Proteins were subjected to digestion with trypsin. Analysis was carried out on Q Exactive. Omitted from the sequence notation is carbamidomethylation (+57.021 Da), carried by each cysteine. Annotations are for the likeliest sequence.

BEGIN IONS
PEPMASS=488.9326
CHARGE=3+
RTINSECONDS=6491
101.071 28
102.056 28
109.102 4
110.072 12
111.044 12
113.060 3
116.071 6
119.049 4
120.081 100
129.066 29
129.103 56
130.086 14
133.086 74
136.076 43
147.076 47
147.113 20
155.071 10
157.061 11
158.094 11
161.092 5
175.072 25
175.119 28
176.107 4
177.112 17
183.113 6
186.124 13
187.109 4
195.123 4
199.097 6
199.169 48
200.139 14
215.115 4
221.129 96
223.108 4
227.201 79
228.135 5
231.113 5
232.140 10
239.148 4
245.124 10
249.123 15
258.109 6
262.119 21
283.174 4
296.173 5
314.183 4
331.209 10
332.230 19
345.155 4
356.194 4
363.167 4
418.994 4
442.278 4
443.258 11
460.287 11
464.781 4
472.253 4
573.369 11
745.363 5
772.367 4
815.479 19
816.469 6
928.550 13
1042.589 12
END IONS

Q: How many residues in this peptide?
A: A total of 13 residues.

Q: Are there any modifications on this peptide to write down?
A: No, nothing to report.

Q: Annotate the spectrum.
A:
imm F: 120.081
y1-18: 129.103
a2: 147.076
imm Q: 101.071
b2: 175.072
y1: 147.113
y3: 332.230
y7: 815.479
y1-17: 130.086
y8: 928.550
y9: 1042.589
y4: 460.287
y4-17: 443.258
y5: 573.369
b2-18: 157.061
b3-18: 258.109
y8^2+: 464.781
internal LNQ: 356.194
internal TFN: 363.167
y4-18: 442.278
internal QGK: 314.183
internal TFN-18: 345.155

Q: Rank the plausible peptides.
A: SSTFNLNQLQGKK (confidence 99%)

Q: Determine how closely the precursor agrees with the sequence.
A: Error in ppm: +1.9 (calculated m/z 488.9317).